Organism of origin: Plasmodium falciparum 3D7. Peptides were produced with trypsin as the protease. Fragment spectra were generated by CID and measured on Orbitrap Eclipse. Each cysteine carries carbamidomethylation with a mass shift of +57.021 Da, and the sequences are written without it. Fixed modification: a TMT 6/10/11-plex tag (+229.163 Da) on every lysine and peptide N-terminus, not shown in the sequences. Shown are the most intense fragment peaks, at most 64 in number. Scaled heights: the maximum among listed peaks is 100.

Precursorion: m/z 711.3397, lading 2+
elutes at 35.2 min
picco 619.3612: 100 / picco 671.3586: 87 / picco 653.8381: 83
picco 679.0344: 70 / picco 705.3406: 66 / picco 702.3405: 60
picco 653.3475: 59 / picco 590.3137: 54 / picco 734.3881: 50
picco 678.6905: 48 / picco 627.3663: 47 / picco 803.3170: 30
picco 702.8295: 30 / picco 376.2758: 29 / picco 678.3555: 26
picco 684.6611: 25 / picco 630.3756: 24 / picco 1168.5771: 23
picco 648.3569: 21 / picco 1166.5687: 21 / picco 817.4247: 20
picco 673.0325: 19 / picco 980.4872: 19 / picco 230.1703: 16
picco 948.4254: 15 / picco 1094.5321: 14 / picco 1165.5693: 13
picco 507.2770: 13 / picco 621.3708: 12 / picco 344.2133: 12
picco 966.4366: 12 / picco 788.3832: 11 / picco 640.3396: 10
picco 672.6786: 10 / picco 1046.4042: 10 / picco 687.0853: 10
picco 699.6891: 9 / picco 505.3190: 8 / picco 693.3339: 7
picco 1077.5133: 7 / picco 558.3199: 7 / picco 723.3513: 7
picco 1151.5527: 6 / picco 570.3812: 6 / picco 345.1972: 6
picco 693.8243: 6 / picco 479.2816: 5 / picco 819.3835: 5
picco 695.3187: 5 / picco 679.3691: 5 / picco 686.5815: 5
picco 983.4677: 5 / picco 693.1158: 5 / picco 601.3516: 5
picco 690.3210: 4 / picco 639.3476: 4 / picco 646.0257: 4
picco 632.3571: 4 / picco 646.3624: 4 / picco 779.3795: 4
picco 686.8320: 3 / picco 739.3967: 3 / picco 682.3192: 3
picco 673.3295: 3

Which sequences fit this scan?
NYT(ph)DNEK - almost certain

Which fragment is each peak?
m/z 376.2758: y1
m/z 505.3190: y2
m/z 619.3612: y3
m/z 734.3881: y4
m/z 344.2133: b1
m/z 507.2770: b2
m/z 803.3170: b4
m/z 1046.4042: b6
m/z 601.3516: y3-H2O
m/z 817.4247: y5-H3PO4
m/z 980.4872: y6-H3PO4
m/z 590.3137: b3-H3PO4
m/z 705.3406: b4-H3PO4
m/z 819.3835: b5-H3PO4
m/z 948.4254: b6-H3PO4
m/z 479.2816: a2
m/z 702.3405: parent-H2O++
m/z 702.8295: parent-NH3++
m/z 230.1703: tag ion

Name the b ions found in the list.
b1, b2, b4 and b6.

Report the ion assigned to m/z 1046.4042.
The ion b6 accounts for m/z 1046.4042: the first 6 residues (NYTDNE), charge 1+.